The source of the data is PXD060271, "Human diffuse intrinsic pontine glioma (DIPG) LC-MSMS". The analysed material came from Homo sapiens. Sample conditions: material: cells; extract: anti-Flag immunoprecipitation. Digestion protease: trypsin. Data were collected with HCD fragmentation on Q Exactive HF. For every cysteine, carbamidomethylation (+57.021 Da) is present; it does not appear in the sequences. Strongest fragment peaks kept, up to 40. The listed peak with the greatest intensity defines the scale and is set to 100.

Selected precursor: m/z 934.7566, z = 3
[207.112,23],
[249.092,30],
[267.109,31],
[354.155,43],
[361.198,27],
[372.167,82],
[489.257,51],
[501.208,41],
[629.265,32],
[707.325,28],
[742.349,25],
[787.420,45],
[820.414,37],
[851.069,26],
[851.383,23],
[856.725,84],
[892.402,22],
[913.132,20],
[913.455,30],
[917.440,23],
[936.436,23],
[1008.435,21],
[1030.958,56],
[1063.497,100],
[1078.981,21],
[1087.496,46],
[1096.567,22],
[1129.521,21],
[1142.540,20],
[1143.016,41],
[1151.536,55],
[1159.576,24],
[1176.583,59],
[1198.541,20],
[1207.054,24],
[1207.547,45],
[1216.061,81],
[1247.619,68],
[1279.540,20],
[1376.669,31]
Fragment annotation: 207.112 (a2), 267.109 (internal HE), 354.155 (b3-H2O), 372.167 (b3), 501.208 (b4), 629.265 (b5), 742.349 (b6), 787.420 (y7), 851.383 (b15 2+), 856.725 (y22 3+), 1008.435 (b17 2+), 1030.958 (y18 2+), 1078.981 (y19-NH3 2+), 1087.496 (y19 2+), 1142.540 (b10), 1143.016 (y20-NH3 2+), 1151.536 (y20 2+), 1207.054 (y21-H2O 2+), 1207.547 (y21-NH3 2+), 1216.061 (y21 2+)
Call: AYHEQLTVAEITNACFEPANQMVK, carrying a calcium ion in place of two protons (+37.947 Da) at an undetermined site
ID confidence: tentative
Measured neutral mass: 2801.248 Da